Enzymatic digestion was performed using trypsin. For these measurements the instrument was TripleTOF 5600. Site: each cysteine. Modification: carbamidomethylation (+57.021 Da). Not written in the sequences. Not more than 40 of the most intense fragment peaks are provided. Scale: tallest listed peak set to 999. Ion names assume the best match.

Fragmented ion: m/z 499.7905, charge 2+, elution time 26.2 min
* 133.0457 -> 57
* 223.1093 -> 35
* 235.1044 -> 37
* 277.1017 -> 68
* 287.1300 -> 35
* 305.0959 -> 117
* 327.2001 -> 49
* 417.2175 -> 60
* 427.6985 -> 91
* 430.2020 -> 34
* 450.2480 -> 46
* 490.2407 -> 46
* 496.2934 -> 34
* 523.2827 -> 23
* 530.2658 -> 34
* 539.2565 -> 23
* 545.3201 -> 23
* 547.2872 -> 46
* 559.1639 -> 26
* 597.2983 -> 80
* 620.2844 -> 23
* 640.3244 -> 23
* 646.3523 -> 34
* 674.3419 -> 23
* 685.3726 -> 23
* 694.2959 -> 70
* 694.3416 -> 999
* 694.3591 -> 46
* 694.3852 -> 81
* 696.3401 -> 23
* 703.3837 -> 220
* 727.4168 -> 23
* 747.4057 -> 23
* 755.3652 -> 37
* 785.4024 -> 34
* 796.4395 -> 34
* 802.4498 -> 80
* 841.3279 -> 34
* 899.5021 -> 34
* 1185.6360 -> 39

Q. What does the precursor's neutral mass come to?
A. Result 997.566 Da; calc: (m/z − 1.00728) × 2.

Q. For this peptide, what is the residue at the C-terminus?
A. It is lysine (K).

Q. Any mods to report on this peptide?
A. None.

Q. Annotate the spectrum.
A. 547.2872: y5; 646.3523: y6; 703.3837: y7; 802.4498: y8; 899.5021: y9; 450.2480: y9²⁺; 530.2658: y5-NH3; 685.3726: y7-H2O; 785.4024: y8-NH3

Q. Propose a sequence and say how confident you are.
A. VPVGVGQNTK, 0.99

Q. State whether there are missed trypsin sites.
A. The peptide contains none.

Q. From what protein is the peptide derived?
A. Glucose-1-phosphate adenylyltransferase large subunit 2, chloroplastic (APL2, P55230), residues 454 to 463 (other genes whose proteins hold it: 1).

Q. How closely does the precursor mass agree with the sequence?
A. The mass error is +10.8 ppm, as the calculated m/z is 499.7851.

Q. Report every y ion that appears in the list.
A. y5, y6, y7, y8 and y9.